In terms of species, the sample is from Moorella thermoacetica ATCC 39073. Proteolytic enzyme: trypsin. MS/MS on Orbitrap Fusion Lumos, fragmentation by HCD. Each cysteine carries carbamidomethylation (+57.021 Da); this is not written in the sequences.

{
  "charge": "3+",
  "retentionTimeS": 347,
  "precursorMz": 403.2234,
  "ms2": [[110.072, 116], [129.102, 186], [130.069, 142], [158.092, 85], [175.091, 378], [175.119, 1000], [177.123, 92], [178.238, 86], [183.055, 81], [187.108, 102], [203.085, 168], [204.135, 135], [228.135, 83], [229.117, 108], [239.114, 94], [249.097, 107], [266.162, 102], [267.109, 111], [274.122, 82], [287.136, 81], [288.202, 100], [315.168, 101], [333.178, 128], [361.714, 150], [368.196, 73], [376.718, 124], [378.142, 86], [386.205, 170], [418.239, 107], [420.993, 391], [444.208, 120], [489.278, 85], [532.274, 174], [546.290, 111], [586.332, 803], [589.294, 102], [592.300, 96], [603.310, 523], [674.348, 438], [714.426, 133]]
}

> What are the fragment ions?
175.119 = y1, 586.332 = y6, 714.426 = y7, 110.072 = imm(H), 418.239 = y4, 315.168 = int. ATAA, 158.092 = y1-NH3, 489.278 = y5, 228.135 = b2

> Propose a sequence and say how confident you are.
VQEHKPATAAR (very strong)

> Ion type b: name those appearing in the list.
b2.

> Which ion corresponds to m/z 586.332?
It is y6 at m/z 586.332: the last 6 residues (PATAAR), charge 1+.

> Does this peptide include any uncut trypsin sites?
Missed cleavages: none.

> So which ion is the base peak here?
mz=175.119; ion=y1; description=the last residue (R), charge 1+